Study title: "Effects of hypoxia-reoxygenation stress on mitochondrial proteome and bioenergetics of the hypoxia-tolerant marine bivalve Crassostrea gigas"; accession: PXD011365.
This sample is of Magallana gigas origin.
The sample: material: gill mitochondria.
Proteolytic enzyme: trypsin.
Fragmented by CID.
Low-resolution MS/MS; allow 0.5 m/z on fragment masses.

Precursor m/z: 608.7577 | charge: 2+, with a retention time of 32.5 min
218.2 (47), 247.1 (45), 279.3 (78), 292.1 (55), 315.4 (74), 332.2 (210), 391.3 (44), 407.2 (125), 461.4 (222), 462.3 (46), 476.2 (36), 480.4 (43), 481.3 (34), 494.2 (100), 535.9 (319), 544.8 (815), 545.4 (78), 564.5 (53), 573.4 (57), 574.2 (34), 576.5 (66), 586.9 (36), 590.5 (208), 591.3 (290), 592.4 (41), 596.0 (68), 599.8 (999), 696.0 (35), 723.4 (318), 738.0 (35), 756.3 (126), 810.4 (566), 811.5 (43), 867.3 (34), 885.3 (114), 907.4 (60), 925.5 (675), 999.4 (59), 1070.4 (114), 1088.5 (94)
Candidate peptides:
1. GAYDSDFENAK 0.99
Chemical formula: C52H73N13O21
Calculated monoisotopic mass: 1215.5044 Da
Mass error: -2.9 ppm
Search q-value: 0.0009
Measured neutral mass: 1215.501 Da
Cleavage: one end was not made by the enzyme
Order not shown by the fragments: G1-A2, D6-F7
Explained peaks: y2 = 218.2, b3 = 292.1, y3 = 332.2, b4 = 407.2, y4 = 461.4, y4 iso1 = 462.3, b5-H2O = 476.2, b5 = 494.2, y9-H2O 2+ = 535.9, y9 2+ = 544.8, y5-NH3 = 591.3, y5-NH3 iso1 = 592.4, precursor-H2O 2+ = 599.8, y6 = 723.4, b7 = 756.3, y7 = 810.4, y7 iso1 = 811.5, b8-H2O = 867.3, b8 = 885.3, y8-H2O = 907.4, y8 = 925.5, b9 = 999.4, b10 = 1070.4, y9 = 1088.5